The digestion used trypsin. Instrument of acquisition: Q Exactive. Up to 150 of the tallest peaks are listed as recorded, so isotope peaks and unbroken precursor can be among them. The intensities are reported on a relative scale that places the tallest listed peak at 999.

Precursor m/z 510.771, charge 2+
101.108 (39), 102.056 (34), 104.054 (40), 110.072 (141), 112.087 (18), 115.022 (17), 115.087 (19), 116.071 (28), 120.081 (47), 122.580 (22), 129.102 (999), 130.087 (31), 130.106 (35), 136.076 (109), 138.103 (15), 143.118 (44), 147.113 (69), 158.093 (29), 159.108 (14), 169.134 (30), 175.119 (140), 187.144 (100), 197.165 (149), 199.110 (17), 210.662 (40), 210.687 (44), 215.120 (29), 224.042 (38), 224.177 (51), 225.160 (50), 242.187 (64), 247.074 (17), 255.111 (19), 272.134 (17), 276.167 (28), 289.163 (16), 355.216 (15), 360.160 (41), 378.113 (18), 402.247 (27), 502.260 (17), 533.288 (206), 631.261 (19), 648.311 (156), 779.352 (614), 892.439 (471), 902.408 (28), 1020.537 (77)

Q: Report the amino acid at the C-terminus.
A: Arginine, symbol R.

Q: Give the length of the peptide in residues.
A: It has 8 residues.

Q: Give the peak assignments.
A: 101.108 -> a1+; 104.054 -> imm(M); 112.087 -> imm(R-NH3); 158.093 -> y1-NH3+; 175.119 -> y1+; 224.177 -> b2-H2O+; 225.160 -> b2-NH3+; 242.187 -> b2+; 247.074 -> internal-MD; 272.134 -> y2-NH3+; 289.163 -> y2+; 355.216 -> b3-H2O+; 360.160 -> internal-LMD; 378.113 -> internal-MDM; 402.247 -> y3+; 502.260 -> precursor-NH3++; 533.288 -> y4+; 648.311 -> y5+; 779.352 -> y6+; 892.439 -> y7+; 1020.537 -> precursor+

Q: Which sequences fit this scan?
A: KLMDMINR (confidence 0.99)

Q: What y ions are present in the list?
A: y1, y2, y3, y4, y5, y6 and y7.

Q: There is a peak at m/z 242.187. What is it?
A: m/z 242.187 represents b2+, namely the first 2 residues (KL), charge 1+.

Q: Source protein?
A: Heme chaperone HemW (hemW, P54304), residues 73 to 80.

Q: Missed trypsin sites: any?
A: Missed sites: 1, after K1.